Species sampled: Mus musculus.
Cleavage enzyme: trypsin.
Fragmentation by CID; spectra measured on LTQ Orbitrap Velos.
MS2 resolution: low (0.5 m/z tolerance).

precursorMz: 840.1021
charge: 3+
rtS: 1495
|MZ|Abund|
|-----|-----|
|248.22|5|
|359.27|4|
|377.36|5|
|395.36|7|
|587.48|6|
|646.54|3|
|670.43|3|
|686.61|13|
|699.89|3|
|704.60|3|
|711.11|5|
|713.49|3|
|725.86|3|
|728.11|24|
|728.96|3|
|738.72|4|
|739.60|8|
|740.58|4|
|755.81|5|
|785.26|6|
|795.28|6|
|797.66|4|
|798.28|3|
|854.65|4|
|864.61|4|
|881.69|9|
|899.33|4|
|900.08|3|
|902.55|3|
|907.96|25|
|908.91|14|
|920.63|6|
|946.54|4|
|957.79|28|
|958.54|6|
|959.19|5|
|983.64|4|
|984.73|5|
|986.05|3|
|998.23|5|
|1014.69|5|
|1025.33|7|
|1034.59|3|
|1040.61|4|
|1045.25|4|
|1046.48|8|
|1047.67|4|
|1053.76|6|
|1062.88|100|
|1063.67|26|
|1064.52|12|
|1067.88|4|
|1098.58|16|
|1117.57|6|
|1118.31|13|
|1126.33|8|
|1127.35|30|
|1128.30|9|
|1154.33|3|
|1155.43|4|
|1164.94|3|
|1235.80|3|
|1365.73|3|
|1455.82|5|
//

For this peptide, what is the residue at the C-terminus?
Lysine, symbol K.

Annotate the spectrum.
m/z 248.22: b2-18
m/z 377.36: b3-18
m/z 395.36: b3
m/z 587.48: b5-18
m/z 646.54: y12^2
m/z 686.61: b6-18
m/z 704.60: b6
m/z 711.11: b13^2
m/z 728.11: y13^2
m/z 739.60: y7
m/z 740.58: y7 isotope
m/z 854.65: y8
m/z 881.69: b16-18^2
m/z 907.96: y17^2
m/z 957.79: y18^2
m/z 983.64: y9
m/z 1062.88: y20^2
m/z 1098.58: y10
m/z 1118.31: y21-18^2
m/z 1126.33: b21^2
m/z 1127.35: y21^2

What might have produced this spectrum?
{"EK[+8.0142]EPIVGSTDYGK[+8.0142]DEDSAEALLK[+8.0142]": 0.99}

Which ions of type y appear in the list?
y7, y8, y9, y10, y12, y13, y17, y18, y20 and y21.

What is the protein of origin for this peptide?
Spectrin alpha chain, non-erythrocytic 1 (Sptan1, P16546), residues 908 to 930.

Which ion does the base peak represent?
Identity of m/z 1062.88: y20^2 - the last 20 residues (PIVGSTDYGKDEDSAEALLK), charge 2+.